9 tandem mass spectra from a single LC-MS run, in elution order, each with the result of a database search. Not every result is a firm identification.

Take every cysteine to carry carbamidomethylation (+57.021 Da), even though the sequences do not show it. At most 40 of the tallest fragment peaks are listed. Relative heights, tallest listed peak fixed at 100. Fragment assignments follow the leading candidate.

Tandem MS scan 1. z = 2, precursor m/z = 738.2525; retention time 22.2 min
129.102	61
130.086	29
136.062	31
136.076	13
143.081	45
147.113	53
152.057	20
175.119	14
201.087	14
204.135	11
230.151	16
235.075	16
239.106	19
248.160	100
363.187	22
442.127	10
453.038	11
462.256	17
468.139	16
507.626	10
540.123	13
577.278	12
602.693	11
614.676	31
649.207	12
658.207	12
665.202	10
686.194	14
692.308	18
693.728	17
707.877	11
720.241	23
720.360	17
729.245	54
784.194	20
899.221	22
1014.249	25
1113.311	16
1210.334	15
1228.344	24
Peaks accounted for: 147.113 = y1 +K; 248.160 = y2 +T; 363.187 = y3 +D; 462.256 = y4 +V; 577.278 = y5 +D; 692.308 = y6 +D; 602.693 = y10(2+); 143.081 = b2 +AA; 540.123 = b5 +EDD[Cation:Ca]; 784.194 = b7 +ED; 899.221 = b8 +D; 1014.249 = b9 +D; 1113.311 = b10 +V; 1228.344 = b11 +D; 129.102 = y1-H2O; 130.086 = y1-NH3; 230.151 = y2-H2O; 658.207 = y11-H2O(2+); 693.728 = y12-H2O(2+); 1210.334 = b11-H2O; 729.245 = p-H2O(2+); 201.087 = internal-AE
Peptide candidates: {"AAEDDEDDDVDTK with a calcium ion in place of two protons (+37.947 Da); the site is not settled": 0.90}

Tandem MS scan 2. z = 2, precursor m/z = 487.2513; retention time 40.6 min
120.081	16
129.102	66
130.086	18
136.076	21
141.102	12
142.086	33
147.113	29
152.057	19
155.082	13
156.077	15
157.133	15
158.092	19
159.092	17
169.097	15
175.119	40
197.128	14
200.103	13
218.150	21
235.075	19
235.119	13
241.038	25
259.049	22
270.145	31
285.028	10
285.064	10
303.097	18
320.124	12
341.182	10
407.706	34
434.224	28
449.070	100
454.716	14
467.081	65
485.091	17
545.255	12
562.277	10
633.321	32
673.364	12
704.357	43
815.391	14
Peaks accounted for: 147.113 = y1 +K; 218.150 = y2 +A; 434.224 = y4 +SE; 633.321 = y6 +AQ; 704.357 = y7 +A; 142.086 = b1 +[Acetyl]-V; 270.145 = b2 +Q; 341.182 = b3 +A; 129.102 = y1-H2O; 130.086 = y1-NH3; 545.255 = y5-NH3; 815.391 = y8-NH3; 407.706 = y8-H2O(2+)
Peptide candidates: {"[Acetyl]-VQAAQSEAK": 0.90}
Precursor mass error: +0.4 ppm
Bond coverage: 6 of 8

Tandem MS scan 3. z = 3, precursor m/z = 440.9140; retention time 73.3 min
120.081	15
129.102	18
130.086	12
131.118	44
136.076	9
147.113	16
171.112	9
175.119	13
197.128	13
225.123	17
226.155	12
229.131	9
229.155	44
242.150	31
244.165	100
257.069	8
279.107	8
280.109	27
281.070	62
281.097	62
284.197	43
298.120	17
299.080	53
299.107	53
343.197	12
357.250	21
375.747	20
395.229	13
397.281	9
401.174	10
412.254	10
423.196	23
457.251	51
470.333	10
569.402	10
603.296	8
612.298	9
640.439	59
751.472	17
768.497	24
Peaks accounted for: 147.113 = y1 +K; 244.165 = y2 +P; 357.250 = y3 +I; 470.333 = y4 +L; 171.112 = b2 +LG; 284.197 = b3 +L; 412.254 = b4 +Q; 129.102 = y1-H2O; 130.086 = y1-NH3; 226.155 = y2-H2O; 395.229 = b4-NH3; 136.076 = immonium Y
Peptide candidates: {"LGLQYM[Oxidation]ELIPK": 0.90}
Precursor mass error: +3.2 ppm
Bond coverage: 7 of 10

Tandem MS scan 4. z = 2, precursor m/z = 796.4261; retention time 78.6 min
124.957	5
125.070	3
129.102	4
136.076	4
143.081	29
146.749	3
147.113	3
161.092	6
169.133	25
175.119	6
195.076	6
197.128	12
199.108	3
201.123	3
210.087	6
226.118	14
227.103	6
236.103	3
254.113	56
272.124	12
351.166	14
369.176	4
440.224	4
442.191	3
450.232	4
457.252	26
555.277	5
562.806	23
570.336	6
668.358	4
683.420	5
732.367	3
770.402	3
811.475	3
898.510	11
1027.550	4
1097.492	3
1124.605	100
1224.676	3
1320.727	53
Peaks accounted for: 175.119 = y1 +R; 457.252 = y4 +PGQ; 570.336 = y5 +L; 683.420 = y6 +L; 811.475 = y7 +Q; 898.510 = y8 +S; 1027.550 = y9 +E; 1124.605 = y10 +P; 562.806 = y10(2+); 1320.727 = y12 +PV; 272.124 = b2 +[Acetyl]-TQ; 369.176 = b3 +P; 440.224 = y4-NH3; 254.113 = b2-H2O; 351.166 = b3-H2O; 450.232 = b4-H2O; 169.133 = internal-PV-CO; 197.128 = internal-PV; 199.108 = internal-PE-CO; 226.118 = internal-QP; 227.103 = internal-PE; 442.191 = internal-PESQ; 555.277 = internal-PESQL; 668.358 = internal-PESQLL
Peptide candidates: {"[Acetyl]-TQPVPESQLLPGQR": 0.85}
Precursor mass error: +0.7 ppm
Bond coverage: 10 of 13

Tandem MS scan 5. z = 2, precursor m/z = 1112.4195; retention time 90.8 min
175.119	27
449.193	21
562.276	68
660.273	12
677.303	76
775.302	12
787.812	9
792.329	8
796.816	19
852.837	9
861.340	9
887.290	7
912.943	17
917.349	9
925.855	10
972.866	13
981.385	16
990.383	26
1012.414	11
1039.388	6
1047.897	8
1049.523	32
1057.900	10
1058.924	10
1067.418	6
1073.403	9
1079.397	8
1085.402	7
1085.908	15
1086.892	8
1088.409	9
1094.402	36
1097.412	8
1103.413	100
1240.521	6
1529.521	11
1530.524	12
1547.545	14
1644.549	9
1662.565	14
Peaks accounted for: nothing assigned
Peptide candidates: unidentified

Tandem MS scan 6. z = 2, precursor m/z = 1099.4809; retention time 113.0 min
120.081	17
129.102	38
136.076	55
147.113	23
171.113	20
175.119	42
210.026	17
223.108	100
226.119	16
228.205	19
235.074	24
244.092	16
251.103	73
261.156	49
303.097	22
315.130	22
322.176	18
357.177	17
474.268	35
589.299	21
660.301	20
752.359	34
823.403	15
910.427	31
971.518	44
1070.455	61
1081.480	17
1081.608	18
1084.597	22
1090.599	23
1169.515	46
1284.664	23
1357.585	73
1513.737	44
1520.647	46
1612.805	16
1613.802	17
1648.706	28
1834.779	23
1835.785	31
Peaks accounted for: 147.113 = y1 +K; 261.156 = y2 +N; 474.268 = y4 +NV; 589.299 = y5 +D; 752.359 = y6 +Y; 823.403 = y7 +A; 910.427 = y8 +S; 1070.455 = y9 +C; 1169.515 = y10 +V; 1357.585 = y12 +GM; 1520.647 = y13 +Y; 1648.706 = y15 +GA; 1834.779 = y17 +GE; 251.103 = b2 +SY; 129.102 = y1-H2O; 660.301 = b7-H2O; 223.108 = a2; 171.113 = internal-IG; 244.092 = internal-GEG; 315.130 = internal-GEGA; 357.177 = internal-IGEG; 136.076 = immonium Y; 1835.785 = y17 13C
Peptide candidates: {"SYIGEGAYGMVCSAYDNVNK": 0.99}
Precursor mass error: +0.7 ppm
Bond coverage: 14 of 19
Peptide ends: one end was not made by the enzyme

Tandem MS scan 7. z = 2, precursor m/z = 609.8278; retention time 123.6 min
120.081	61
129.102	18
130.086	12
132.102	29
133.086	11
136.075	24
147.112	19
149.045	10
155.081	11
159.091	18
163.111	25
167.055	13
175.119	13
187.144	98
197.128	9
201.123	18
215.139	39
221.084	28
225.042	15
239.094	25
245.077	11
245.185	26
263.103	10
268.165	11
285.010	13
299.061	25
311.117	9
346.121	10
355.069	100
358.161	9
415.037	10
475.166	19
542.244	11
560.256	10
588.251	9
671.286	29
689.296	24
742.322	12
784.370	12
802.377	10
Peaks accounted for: 132.102 = y1 +L; 245.185 = y2 +I; 215.139 = b2 +TL; 560.256 = b5 +TED; 689.296 = b6 +E; 802.377 = b7 +I; 197.128 = b2-H2O; 542.244 = b5-H2O; 671.286 = b6-H2O; 784.370 = b7-H2O; 187.144 = a2; 346.121 = internal-TED; 358.161 = internal-DEI; 475.166 = internal-TEDE
Peptide candidates: {"TLTEDEIATIL": 0.99}
Precursor mass error: +1.6 ppm
Bond coverage: 6 of 10
Peptide ends: one end was not made by the enzyme

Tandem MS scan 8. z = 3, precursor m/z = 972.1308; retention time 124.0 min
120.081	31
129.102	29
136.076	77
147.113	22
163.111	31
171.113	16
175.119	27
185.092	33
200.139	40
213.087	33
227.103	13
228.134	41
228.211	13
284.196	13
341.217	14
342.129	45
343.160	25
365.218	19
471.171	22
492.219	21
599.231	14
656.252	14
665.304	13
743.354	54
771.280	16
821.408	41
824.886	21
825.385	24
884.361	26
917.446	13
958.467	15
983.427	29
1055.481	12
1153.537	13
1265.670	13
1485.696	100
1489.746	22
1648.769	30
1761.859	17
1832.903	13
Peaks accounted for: 147.113 = y1 +K; 821.408 = y7; 958.467 = y8 +H; 1485.696 = y13; 743.354 = y13(2+); 1648.769 = y14 +Y; 824.886 = y14(2+); 1761.859 = y15 +L; 1832.903 = y16 +A; 213.087 = b2 +DP; 342.129 = b3 +E; 471.171 = b4 +E; 599.231 = b5 +Q; 656.252 = b6 +G; 771.280 = b7 +D; 884.361 = b8 +I; 983.427 = b9 +V; 1153.537 = b11 +VA; 129.102 = y1-H2O; 185.092 = a2; 171.113 = internal-VA; 227.103 = internal-PE; 284.196 = internal-VAL; 665.304 = internal-PYD[Dehydrated]GIH; 120.081 = immonium F; 136.076 = immonium Y; 825.385 = y14(2+) 13C
Peptide candidates: {"DPEEQGDIVVALYPYD[Dehydrated]GIHPDDLSFK": 0.80}

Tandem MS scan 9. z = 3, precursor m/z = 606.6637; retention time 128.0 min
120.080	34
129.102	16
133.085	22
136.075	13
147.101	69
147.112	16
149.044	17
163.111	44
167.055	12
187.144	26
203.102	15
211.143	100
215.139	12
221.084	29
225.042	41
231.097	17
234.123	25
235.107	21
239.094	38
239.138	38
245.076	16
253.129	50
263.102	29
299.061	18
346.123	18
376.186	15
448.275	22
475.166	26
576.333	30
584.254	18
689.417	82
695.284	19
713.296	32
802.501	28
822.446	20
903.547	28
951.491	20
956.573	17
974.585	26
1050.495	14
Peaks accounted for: 147.112 = y1 +K; 448.275 = y4 +STL; 576.333 = y5 +Q; 689.417 = y6 +L; 802.501 = y7 +I; 903.547 = y8 +T; 974.585 = y9 +A; 129.102 = y1-H2O; 956.573 = y9-H2O; 239.138 = b2-H2O; 584.254 = b5-H2O; 713.296 = b6-H2O; 346.123 = internal-TED; 475.166 = internal-TEDE
Peptide candidates: {"[Acetyl]-TLTEDEIATILQSTLK": 0.35}

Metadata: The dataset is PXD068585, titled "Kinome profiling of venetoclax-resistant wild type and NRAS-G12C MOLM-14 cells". This one is from Homo sapiens. Sample conditions: strain: MOLM-14; material: cells; genotype: NRAS G12C; extract: multiplexed kinase inhibitor bead enrichment. The protease here was trypsin. Note that the data were acquired on Q Exactive HF with HCD fragmentation.